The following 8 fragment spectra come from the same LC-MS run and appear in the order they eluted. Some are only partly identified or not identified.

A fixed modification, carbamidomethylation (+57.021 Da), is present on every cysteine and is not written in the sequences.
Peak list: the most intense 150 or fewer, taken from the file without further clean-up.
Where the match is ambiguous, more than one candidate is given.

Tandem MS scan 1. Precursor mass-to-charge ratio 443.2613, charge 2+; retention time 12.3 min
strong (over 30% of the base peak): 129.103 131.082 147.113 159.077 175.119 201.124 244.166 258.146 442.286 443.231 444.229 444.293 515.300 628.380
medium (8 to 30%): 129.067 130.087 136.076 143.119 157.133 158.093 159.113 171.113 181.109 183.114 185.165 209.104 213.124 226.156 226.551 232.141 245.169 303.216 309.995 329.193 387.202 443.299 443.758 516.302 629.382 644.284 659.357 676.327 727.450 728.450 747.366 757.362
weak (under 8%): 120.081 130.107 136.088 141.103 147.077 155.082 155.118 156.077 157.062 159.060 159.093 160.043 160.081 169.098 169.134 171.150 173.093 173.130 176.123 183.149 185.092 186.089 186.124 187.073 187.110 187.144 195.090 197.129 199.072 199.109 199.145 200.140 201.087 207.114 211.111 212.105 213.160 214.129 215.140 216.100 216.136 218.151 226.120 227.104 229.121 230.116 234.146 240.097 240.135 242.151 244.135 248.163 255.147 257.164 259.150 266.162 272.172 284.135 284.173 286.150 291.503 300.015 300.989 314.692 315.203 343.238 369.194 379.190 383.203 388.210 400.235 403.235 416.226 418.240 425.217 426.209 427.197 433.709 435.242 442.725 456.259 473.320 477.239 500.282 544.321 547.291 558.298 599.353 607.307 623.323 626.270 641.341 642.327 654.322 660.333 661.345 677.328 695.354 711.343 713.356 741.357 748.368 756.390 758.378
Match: SAVLPDRK (strong, 95%)
Modifications: none; Chemical formula: C38H68N12O12; Error: +0.1 ppm; Share of listed intensity explained: 29%; Neutral mass: 884.508 Da
Fragment matches:
| m/z | ion |
|---|---|
| 147.113 | y1 +K |
| 303.216 | y2 +R |
| 418.240 | y3 +D |
| 515.300 | y4 +P |
| 628.380 | y5 +L |
| 314.692 | y5++ |
| 727.450 | y6 +V |
| 159.077 | b2 +SA |
| 258.146 | b3 +V |
| 129.103 | y1-H2O |
| 130.087 | y1-NH3 |
| 400.235 | y3-H2O |
| 240.135 | b3-H2O |
| 131.082 | a2 |
| 130.107 | y1-H2O isotope |
| 259.150 | b3 isotope |
| 516.302 | y4 isotope |
| 629.382 | y5 isotope |
| 728.450 | y6 isotope |

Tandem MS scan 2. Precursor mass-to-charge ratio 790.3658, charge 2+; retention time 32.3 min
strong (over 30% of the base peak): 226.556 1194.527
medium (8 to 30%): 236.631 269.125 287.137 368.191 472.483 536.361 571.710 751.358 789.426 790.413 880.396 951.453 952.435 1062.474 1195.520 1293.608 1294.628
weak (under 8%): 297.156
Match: AGGTVDQAEWTTSEK (strong, 90%)
Modifications: none; Chemical formula: C66H102N18O27; Error: +0.5 ppm; Share of listed intensity explained: 49%; Neutral mass: 1578.717 Da
Fragment matches:
| m/z | ion |
|---|---|
| 751.358 | y6 |
| 880.396 | y7 +E |
| 951.453 | y8 +A |
| 1194.527 | y10 +DQ |
| 1293.608 | y11 +V |
| 287.137 | b4 |
| 1062.474 | y9-NH3 |
| 269.125 | b4-H2O |
| 368.191 | b5-H2O |
| 1195.520 | y10 isotope |

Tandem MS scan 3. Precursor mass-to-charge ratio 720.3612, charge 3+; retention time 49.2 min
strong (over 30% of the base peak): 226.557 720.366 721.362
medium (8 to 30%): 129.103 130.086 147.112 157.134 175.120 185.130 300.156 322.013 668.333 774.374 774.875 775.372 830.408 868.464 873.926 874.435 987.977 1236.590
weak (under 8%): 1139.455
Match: ALDIAQPDVAHCGGISELHR (strong, 90%)
Modifications: only the fixed ones; Chemical formula: C91H147N29O30S; Error: +1.3 ppm; Share of listed intensity explained: 56%; Neutral mass: 2158.062 Da
Fragment matches:
| m/z | ion |
|---|---|
| 175.120 | y1 +R |
| 868.464 | y8 |
| 1236.590 | y11 +AHC |
| 668.333 | y12++ +V |
| 774.374 | y14++ +PD |
| 873.926 | y16++ +AQ |
| 987.977 | y18++ +DI |
| 185.130 | b2 +AL |
| 300.156 | b3 +D |
| 157.134 | a2 |
| 720.366 | precursor+++ |
| 774.875 | y14++ isotope |
| 775.372 | y14++ 2nd isotope |
| 874.435 | y16++ isotope |

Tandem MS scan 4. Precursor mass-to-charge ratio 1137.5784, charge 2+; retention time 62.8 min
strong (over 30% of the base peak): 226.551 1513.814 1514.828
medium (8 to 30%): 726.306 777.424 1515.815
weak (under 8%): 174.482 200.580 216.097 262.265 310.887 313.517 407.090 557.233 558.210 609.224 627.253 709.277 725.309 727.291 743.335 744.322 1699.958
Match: SGNTNTSVPGQQGVAVSFSPIAR (weak, 60%); or another sequence or form (weak, 40%)
Neutral mass: 2273.142 Da
Fragment matches:
| m/z | ion |
|---|---|
| 777.424 | y7 |
| 1513.814 | y15 |
| 557.233 | b6-H2O |
| 558.210 | b6-NH3 |
| 743.335 | b8-H2O |
| 744.322 | b8-NH3 |
| 216.097 | internal NT |
| 1514.828 | y15 isotope |

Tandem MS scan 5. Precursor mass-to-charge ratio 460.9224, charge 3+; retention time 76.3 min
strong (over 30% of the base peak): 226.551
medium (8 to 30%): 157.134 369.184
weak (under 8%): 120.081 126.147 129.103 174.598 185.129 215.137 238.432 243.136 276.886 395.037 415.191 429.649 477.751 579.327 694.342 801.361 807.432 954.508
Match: LALEFLDKFER (very strong, 99%)
Modifications: none; Chemical formula: C65H101N15O18; Error: +0.3 ppm; Share of listed intensity explained: 21%; Neutral mass: 1379.745 Da
Fragment matches:
| m/z | ion |
|---|---|
| 579.327 | y4 |
| 694.342 | y5 +D |
| 807.432 | y6 +L |
| 954.508 | y7 +F |
| 477.751 | y7++ |
| 185.129 | b2 +LA |
| 157.134 | a2 |
| 120.081 | imm(F) |

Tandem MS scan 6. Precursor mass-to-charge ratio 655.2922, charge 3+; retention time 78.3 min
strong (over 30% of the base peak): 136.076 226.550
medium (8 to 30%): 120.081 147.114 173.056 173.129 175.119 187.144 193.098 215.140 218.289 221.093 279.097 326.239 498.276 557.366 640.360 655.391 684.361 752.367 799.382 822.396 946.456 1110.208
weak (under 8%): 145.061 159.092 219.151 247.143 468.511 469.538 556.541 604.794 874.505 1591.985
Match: EGYQYDYVFDWSVHR (strong, 90%)
Modifications: none; Chemical formula: C92H118N22O27; Error: +0.6 ppm; Share of listed intensity explained: 33%; Neutral mass: 1962.855 Da
Fragment matches:
| m/z | ion |
|---|---|
| 175.119 | y1 +R |
| 498.276 | y4 +SVH |
| 684.361 | y5 +W |
| 799.382 | y6 +D |
| 946.456 | y7 +F |
| 604.794 | y9++ +YV |
| 120.081 | imm(F) |
| 136.076 | imm(Y) |
| 159.092 | imm(W) |

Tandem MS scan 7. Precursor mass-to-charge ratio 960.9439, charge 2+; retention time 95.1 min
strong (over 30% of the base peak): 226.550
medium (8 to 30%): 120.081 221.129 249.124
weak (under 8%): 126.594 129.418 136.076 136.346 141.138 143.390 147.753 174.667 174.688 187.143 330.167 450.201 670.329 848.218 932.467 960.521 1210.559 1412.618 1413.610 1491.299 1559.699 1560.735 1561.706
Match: TFIFSDYDYVGGAFYR (strong, 90%)
Modifications: none; Chemical formula: C93H121N19O26; Error: +0.1 ppm; Share of listed intensity explained: 31%; Neutral mass: 1919.873 Da
Fragment matches:
| m/z | ion |
|---|---|
| 670.329 | y6 |
| 932.467 | y8 +YV |
| 1210.559 | y10 +YD |
| 1412.618 | y12 +SD |
| 1559.699 | y13 +F |
| 249.124 | b2 +TF |
| 221.129 | a2 |
| 120.081 | imm(F) |
| 136.076 | imm(Y) |
| 1413.610 | y12 isotope |

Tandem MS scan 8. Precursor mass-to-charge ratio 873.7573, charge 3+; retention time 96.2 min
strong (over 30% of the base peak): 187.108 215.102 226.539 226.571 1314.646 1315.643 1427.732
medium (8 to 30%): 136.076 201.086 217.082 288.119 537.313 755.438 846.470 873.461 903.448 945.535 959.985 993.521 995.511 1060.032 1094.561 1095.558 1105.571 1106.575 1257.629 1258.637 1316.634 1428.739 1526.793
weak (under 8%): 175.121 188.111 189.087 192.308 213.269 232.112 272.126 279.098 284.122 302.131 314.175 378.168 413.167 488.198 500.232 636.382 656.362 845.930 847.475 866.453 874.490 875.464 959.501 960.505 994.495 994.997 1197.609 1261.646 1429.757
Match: DVSEAEALDYVLGYTGANDVSFRK (strong, 90%)
Modifications: none; Chemical formula: C115H175N29O41; Error: +0.0 ppm; Share of listed intensity explained: 56%; Neutral mass: 2618.250 Da
Fragment matches:
| m/z | ion |
|---|---|
| 537.313 | y4 |
| 636.382 | y5 +V |
| 993.521 | y9 |
| 1094.561 | y10 +T |
| 1257.629 | y11 +Y |
| 1314.646 | y12 +G |
| 1427.732 | y13 +L |
| 1526.793 | y14 +V |
| 959.501 | y17++ +LDY |
| 215.102 | b2 +DV |
| 302.131 | b3 +S |
| 284.122 | b3-H2O |
| 413.167 | b4-H2O |
| 187.108 | a2 |
| 189.087 | internal SE-CO |
| 201.086 | internal EA |
| 217.082 | internal SE |
| 272.126 | internal AEA |
| 279.098 | internal DY |
| 288.119 | internal SEA |
| 378.168 | internal DYV |
| 136.076 | imm(Y) |
| 188.111 | a2 isotope |
| 1095.558 | y10 isotope |
| 1258.637 | y11 isotope |
| 1315.643 | y12 isotope |
| 1428.739 | y13 isotope |
Looks chimeric with: VTDGALVVVDCVEGVCVQTETVLR [z=3] - y1 175.121, b7 656.362, y7 846.470, y8 945.535, y9 1105.571

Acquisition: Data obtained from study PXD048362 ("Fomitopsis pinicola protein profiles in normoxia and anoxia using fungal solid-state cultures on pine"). The material is from Fomitopsis pinicola. Digested with trypsin. For these measurements the instrument was Orbitrap Exploris 480.